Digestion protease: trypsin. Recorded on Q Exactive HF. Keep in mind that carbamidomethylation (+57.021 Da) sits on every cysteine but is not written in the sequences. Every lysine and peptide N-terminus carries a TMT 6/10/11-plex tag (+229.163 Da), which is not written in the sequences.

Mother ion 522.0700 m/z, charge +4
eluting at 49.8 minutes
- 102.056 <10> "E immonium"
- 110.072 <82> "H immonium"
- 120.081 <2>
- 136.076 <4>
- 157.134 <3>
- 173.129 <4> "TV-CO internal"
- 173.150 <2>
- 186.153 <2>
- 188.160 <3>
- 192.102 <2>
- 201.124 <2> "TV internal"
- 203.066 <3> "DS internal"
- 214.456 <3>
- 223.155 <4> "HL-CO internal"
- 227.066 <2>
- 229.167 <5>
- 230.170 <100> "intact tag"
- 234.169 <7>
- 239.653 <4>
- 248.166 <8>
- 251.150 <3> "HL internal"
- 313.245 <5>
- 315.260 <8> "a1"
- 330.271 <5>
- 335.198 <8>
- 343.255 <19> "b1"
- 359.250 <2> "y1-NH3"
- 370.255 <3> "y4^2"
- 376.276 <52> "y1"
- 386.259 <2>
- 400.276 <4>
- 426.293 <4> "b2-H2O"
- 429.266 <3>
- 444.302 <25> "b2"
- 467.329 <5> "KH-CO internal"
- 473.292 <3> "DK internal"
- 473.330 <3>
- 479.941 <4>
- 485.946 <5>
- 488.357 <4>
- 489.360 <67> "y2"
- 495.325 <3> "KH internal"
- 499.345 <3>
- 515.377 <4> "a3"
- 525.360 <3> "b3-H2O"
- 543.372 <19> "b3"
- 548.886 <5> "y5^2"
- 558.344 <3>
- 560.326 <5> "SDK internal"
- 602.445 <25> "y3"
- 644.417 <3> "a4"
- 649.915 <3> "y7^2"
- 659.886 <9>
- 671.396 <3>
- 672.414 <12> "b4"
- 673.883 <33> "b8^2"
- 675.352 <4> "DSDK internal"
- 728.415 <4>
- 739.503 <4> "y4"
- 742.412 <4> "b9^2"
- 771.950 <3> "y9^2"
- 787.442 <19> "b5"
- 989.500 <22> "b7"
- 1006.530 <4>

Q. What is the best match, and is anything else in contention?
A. {"ITVEDSDKHLLK": "near certain, 99%"}

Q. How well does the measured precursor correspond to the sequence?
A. Theoretical m/z = 522.0685, thus error = +2.8 ppm.

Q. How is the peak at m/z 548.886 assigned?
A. mz=548.886; ion=y5^2; description=the last 5 residues (KHLLK), charge 2+